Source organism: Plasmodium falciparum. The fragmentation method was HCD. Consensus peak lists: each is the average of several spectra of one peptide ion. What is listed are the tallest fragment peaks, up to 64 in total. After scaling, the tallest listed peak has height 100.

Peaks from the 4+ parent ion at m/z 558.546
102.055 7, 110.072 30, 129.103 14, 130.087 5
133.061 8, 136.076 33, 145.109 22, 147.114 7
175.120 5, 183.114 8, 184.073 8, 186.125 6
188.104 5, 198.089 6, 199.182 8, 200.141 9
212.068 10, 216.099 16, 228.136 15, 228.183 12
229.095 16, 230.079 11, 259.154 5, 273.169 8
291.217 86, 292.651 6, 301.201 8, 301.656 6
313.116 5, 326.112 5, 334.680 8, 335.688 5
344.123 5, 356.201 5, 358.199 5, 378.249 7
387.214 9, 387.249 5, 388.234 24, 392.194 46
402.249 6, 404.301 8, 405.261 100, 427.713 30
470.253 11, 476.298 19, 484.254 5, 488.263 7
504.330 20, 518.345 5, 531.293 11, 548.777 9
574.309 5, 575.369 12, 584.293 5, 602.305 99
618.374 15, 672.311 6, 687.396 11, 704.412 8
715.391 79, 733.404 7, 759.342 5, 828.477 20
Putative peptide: (+144.10)-QNTNIIINTNNNDNVNK(+144.10)
Probability correct: 99%
PTMs: an iTRAQ 4-plex tag on the N-terminus and an iTRAQ 4-plex tag on K17 | Intensity explained: 62% | Residues whose order the peaks leave open: I7-N12
Annotated peaks: y2 = 405.261, b4 = 602.305, y1 = 291.217, b5 = 715.391, y2-NH3 = 388.234, tag ion = 145.109, y3 = 504.330, b6 = 828.477, NT internal = 216.099, NN internal = 229.095, NI internal = 228.136, y4 = 618.374, b3-H2O = 470.253, ND internal = 230.079, a5 = 687.396, b2 = 387.214, NI-CO internal = 200.141, b1 = 273.169, b3 = 488.263, y5 = 733.404, NT-H2O internal = 198.089, b4-H2O = 584.293, a4 = 574.309, NND internal = 344.123, y2-H2O = 387.249, y5-H2O++ = 358.199, NT-CO internal = 188.104